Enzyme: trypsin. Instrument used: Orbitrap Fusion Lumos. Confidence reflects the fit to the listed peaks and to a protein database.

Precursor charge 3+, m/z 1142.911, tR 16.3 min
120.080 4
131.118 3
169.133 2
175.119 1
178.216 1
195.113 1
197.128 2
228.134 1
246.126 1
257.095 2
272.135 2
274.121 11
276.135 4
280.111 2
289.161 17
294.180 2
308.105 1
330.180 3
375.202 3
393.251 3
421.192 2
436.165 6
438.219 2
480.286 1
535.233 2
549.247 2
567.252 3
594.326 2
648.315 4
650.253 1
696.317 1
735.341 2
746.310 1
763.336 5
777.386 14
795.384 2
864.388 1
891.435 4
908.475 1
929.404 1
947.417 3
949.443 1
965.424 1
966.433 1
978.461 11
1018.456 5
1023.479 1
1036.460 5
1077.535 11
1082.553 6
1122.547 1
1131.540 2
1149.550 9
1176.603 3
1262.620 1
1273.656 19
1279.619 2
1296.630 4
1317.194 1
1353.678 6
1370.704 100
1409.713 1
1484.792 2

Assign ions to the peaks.
175.119 [y1 +R], 289.161 [y2 +N], 567.252 [y4 +YD], 777.386 [y6 +PI], 891.435 [y7 +N], 978.461 [y8 +S], 1077.535 [y9 +V], 1176.603 [y10 +V], 1273.656 [y11 +P], 1370.704 [y12 +P], 274.121 [b2 +LC[Carbamidomethyl]], 421.192 [b3 +F], 549.247 [b4 +Q], 648.315 [b5 +V], 795.384 [b6 +F], 908.475 [b7 +L], 272.135 [y2-NH3], 1353.678 [y12-NH3], 246.126 [a2], 169.133 [PV-CO internal], 195.113 [PP internal], 197.128 [PV internal], 228.134 [QV internal], 276.135 [FQ internal], 280.111 [C[Carbamidomethyl]F-CO internal], 294.180 [PPV internal], 308.105 [C[Carbamidomethyl]F internal], 375.202 [FQV internal], 393.251 [PPVV internal], 436.165 [C[Carbamidomethyl]FQ internal], 535.233 [C[Carbamidomethyl]FQV internal], 594.326 [PPVVSN internal], 650.253 [PDEHGN internal], 120.080 [F immonium]

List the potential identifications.
1) LC[Carbamidomethyl]FQVFLPDEHGNLTTALPPVVSNPIYDNR (prob. 99%)